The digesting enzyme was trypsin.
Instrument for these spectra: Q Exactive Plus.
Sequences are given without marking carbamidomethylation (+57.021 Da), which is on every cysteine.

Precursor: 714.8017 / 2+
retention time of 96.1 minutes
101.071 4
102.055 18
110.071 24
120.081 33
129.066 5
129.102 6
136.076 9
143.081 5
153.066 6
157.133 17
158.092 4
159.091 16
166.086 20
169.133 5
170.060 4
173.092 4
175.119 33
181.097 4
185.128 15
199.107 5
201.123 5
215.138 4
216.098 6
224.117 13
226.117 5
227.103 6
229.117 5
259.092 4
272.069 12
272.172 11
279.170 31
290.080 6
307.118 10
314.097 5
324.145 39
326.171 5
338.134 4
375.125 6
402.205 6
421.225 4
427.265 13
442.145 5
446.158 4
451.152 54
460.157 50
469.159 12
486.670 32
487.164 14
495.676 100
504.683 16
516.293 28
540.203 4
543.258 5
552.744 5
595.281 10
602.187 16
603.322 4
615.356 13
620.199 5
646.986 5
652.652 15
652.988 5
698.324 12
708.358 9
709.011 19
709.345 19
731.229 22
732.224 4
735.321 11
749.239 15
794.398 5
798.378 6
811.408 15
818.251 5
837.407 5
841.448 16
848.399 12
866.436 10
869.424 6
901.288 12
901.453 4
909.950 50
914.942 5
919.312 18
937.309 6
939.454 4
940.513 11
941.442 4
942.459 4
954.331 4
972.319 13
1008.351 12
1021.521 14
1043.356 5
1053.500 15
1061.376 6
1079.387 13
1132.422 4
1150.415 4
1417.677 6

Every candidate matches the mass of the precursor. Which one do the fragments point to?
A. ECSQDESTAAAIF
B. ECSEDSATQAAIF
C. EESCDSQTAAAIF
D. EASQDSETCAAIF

Result: A, ECSQDESTAAAIF. Ion types: b and y; matched: 9 for A, 6 for B, 7 for C and 5 for D.

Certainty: very strong, 99%
Annotated peaks: 101.071 (Imm-Q), 102.055 (a1), 120.081 (Imm-F), 166.086 (y1), 272.069 (b2-18), 279.170 (y2), 290.080 (b2), 487.164 (b4-18), 602.187 (b5-18), 620.199 (b5), 731.229 (b6-18), 732.224 (b6-17), 749.239 (b6), 818.251 (b7-18), 919.312 (b8-18), 937.309 (b8), 1008.351 (b9), 1061.376 (b10-18), 1079.387 (b10), 1132.422 (b11-18), 1150.415 (b11)